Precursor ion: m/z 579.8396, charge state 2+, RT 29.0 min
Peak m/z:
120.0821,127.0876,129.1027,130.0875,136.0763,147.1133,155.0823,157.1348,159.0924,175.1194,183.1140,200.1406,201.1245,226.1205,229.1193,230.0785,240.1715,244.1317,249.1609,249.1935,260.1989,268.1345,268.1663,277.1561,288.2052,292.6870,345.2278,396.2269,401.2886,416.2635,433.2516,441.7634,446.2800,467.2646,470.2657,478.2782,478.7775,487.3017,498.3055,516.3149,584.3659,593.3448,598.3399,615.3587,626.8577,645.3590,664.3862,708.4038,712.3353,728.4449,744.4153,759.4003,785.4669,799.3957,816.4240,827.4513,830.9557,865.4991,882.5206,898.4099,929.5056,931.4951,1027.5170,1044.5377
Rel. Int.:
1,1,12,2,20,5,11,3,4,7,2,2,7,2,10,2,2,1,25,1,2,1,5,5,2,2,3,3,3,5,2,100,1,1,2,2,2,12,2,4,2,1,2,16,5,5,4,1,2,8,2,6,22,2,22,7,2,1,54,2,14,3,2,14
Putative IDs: {"YLPGLQAAGIR": 0.99}
Modifications: none; Monoisotopic mass: 1157.6557 Da; Share of listed intensity explained: 64%; Backbone bonds with an ion: 10 of 10; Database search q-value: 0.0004; Observed mass: 1157.665 Da
Assignments:
  175.1194 y1
  288.2052 y2
  345.2278 y3
  416.2635 y4
  487.3017 y5
  615.3587 y6
  728.4449 y7
  785.4669 y8
  882.5206 y9
  441.7634 y9(2+)
  498.3055 y10(2+)
  277.1561 b2
  598.3399 y6-NH3
  865.4991 y9-NH3
  433.2516 y9-NH3(2+)
  249.1609 a2
  127.0876 internal-PG-CO
  155.0823 internal-PG
  268.1663 internal-LPG
  396.2269 internal-PGLQ
  467.2646 internal-PGLQA
  136.0763 immonium Y

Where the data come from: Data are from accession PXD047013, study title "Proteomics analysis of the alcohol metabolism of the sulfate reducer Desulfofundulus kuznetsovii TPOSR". Species of origin: Desulfofundulus sp. TPOSR. Sample conditions: strain: TPOSR (DSM 110707); genome: GCF_011393055.1; material: cells; treatment: lactate (20 mM) as electron donor; time: mid-exponential phase. The peptides result from digestion with trypsin. Acquired on Orbitrap Exploris 480 with HCD.